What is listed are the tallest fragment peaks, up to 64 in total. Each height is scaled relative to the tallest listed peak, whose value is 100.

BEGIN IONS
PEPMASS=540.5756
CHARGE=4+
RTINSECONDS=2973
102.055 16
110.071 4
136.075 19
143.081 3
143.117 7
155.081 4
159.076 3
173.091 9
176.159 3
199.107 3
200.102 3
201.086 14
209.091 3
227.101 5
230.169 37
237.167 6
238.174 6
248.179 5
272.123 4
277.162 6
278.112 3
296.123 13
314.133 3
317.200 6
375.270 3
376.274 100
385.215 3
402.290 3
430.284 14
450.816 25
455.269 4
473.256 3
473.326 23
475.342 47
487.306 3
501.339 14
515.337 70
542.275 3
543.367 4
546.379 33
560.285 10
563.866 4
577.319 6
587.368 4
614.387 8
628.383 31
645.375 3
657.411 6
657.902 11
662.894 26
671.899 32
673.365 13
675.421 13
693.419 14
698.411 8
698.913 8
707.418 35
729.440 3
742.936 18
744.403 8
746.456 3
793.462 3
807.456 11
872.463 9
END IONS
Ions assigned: {"376.274": "y(1)", "475.342": "y(2)", "238.174": "y(2)(2+)", "546.379": "y(3)", "675.421": "y(4)", "746.456": "y(5)", "317.200": "b(1)", "430.284": "b(2)", "543.367": "b(3)", "450.816": "b(4)(2+)", "515.337": "b(5)(2+)", "563.866": "b(6)(2+)", "628.383": "b(7)(2+)", "671.899": "b(8)(2+)", "707.418": "b(9)(2+)", "742.936": "b(10)(2+)", "807.456": "b(11)(2+)", "657.411": "y(4)-H2O", "662.894": "b(8)-H2O(2+)", "698.411": "b(9)-H2O(2+)", "402.290": "a(2)", "143.081": "AA internal", "159.076": "SA internal", "173.091": "AE-CO internal", "199.107": "EP-CO internal", "201.086": "AE internal", "209.091": "EP-H2O internal", "227.101": "EP internal", "272.123": "AAE internal", "296.123": "PES-H2O internal", "314.133": "PES internal", "487.306": "K[+229.1629]E internal", "102.055": "imm E", "230.169": "whole tag", "698.913": "b(9)-H2O(2+) iso1"}
First choice: [+229.1629]-SIIK[+229.1629]EPESAAEAVK[+229.1629] 0.99
Elemental formula: C88[13C]12H170N19[15N]3O29
Monoisotopic mass: 2158.2818 Da
Precursor error: -3.9 ppm
Share of listed intensity explained: 75%
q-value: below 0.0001
Organism: Mus musculus
Measured neutral mass: 2158.273 Da
Residues whose order the peaks leave open: none

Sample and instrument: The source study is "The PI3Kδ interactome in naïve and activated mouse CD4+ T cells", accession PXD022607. Taxon: Mus musculus. Conditions of this sample: material: CD4+ T cell blasts; extract: streptavidin affinity purification; mixed: p110δ-AviTag vs control pull-down, unstimulated vs TCR-stimulated. The proteins underwent trypsin digestion. For these measurements the instrument was Q Exactive Plus and fragmentation was done by HCD.